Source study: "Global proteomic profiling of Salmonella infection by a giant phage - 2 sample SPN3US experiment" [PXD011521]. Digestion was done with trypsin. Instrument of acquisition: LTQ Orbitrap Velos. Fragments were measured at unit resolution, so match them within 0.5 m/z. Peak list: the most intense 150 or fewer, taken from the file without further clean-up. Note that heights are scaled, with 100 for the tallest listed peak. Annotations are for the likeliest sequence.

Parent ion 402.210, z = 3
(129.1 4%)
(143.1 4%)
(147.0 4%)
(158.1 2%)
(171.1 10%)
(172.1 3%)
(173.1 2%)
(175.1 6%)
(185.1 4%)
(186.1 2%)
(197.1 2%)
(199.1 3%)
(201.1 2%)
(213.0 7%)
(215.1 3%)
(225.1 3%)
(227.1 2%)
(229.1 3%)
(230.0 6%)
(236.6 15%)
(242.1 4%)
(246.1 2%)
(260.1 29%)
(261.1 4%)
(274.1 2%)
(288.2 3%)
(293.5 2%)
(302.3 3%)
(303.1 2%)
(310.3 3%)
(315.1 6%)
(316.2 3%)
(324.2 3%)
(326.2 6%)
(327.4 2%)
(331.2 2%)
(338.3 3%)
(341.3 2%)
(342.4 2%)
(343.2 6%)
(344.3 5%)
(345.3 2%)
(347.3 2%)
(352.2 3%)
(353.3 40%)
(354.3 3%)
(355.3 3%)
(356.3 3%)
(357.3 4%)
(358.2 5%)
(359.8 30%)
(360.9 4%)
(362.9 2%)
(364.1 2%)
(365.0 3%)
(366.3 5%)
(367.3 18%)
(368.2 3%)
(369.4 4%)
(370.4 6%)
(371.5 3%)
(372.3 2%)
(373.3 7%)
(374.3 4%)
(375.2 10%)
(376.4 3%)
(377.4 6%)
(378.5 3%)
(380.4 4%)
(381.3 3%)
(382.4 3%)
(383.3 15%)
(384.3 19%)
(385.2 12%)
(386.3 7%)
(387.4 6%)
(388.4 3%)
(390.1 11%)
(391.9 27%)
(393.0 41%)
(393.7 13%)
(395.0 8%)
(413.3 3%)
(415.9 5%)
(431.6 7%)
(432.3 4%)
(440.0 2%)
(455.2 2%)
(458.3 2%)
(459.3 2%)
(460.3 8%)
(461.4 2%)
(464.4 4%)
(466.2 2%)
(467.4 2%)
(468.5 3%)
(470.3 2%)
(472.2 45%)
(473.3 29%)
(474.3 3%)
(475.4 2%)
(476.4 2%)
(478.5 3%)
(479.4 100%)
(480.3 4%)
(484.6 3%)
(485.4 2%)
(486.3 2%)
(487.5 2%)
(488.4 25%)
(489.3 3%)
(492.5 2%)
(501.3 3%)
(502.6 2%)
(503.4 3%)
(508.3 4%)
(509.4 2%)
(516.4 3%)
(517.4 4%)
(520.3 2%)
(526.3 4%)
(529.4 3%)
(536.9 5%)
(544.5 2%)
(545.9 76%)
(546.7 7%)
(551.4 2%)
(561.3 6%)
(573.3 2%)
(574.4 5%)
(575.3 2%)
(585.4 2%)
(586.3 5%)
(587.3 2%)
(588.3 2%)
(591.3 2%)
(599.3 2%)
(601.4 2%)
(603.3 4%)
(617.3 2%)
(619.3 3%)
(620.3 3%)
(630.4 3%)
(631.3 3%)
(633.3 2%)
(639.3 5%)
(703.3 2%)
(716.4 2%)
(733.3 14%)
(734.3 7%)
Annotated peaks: y1 147.0; y2 260.1; y3 375.2; y4 472.2; y5 619.3; y8^2+ 488.4; y9^2+ 545.9; y10^3+ 383.3; b3 230.0; b6 586.3; b7 733.3; b7^2+ 367.3; y8-H2O^2+ 479.4; y4^2+ or b5^2+ 236.6; y3 isotope 376.4; b6 isotope 587.3
Ranked matches:
* GGDIKDFPDLK (very high)
Molecular formula: C54H85N13O18; Intensity explained: 36%; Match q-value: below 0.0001; Neutral mass: 1203.608 Da; Order not fixed by the main ion series: I4-D6